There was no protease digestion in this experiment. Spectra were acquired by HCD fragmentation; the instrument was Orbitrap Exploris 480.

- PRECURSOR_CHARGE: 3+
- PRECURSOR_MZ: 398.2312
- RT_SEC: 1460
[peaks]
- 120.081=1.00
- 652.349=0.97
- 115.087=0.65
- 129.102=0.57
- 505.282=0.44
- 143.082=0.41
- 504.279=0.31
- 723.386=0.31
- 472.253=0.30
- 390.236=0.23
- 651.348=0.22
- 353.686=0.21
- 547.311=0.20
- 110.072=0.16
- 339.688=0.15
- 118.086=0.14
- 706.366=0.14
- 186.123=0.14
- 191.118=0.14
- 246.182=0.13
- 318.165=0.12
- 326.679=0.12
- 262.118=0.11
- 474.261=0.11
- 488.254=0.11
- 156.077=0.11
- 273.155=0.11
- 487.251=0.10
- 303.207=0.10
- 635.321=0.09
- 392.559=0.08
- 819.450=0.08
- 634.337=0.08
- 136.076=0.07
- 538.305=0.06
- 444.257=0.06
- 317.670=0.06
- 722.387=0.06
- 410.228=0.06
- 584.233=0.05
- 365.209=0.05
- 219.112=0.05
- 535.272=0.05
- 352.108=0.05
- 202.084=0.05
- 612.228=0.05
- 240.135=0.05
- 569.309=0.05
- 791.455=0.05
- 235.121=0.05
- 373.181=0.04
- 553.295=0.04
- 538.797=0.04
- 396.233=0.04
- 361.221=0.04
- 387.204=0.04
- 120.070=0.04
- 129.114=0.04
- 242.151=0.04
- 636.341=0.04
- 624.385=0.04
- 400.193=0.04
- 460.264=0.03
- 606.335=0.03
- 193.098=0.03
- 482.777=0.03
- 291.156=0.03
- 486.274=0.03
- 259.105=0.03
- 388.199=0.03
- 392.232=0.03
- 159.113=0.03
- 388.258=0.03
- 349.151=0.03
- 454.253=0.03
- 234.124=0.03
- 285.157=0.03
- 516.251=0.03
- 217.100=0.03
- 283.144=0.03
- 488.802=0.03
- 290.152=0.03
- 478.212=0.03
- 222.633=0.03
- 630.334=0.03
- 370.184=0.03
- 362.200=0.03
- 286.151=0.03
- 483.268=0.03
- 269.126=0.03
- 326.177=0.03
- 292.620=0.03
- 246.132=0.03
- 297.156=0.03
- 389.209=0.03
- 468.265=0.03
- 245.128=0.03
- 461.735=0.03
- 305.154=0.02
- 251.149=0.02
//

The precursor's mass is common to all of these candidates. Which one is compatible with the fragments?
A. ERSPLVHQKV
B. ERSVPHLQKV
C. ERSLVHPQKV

B, namely ERSVPHLQKV. Tally of matched b and y ions: 8 for A, 15 for B and 10 for C.

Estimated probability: 98%
Ion assignments: 118.086 [y1+]; 246.182 [y2+]; 624.385 [y5+]; 361.221 [y6++]; 286.151 [b2+]; 373.181 [b3+]; 472.253 [b4+]; 569.309 [b5+]; 285.157 [b5++]; 706.366 [b6+]; 353.686 [b6++]; 819.450 [b7+]; 410.228 [b7++]; 474.261 [b8++]; 538.305 [b9++]; 269.126 [b2-NH3+]; 444.257 [a4+]; 791.455 [a7+]; 392.232 [prec-H2O+++]; 392.559 [prec-NH3+++]; 110.072 [imm(H)]; 129.114 [imm(R)]